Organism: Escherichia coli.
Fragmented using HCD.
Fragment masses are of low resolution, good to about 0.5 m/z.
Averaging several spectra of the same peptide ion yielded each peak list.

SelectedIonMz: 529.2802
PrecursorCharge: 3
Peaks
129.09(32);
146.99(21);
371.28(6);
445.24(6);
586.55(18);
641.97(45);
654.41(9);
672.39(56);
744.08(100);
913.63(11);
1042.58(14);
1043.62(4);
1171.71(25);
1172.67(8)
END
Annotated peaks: 146.99 (y1); 672.39 (y5); 913.63 (y7); 1042.58 (y8); 1171.71 (y9); 586.55 (y9 2+); 744.08 (y11 2+); 129.09 (y1-H2O); 445.24 (y3-NH3); 654.41 (y5-H2O); 641.97 (y10-H2O 2+); 1043.62 (y8 M+1); 1172.67 (y9 M+1)
Top candidate: VWEEEIKPLWEK - secure, 99%
Chemical formula: C76H112N16O21
Calculated monoisotopic mass: 1584.8188 Da
Explained intensity: 98%
From protein: Thiol:disulfide interchange protein DsbE (dsbE, P0AA86)
Residues: 167-178
Protein's organism: Escherichia coli
Order not shown by the fragments: W2-E3, I6-K7, P8-E11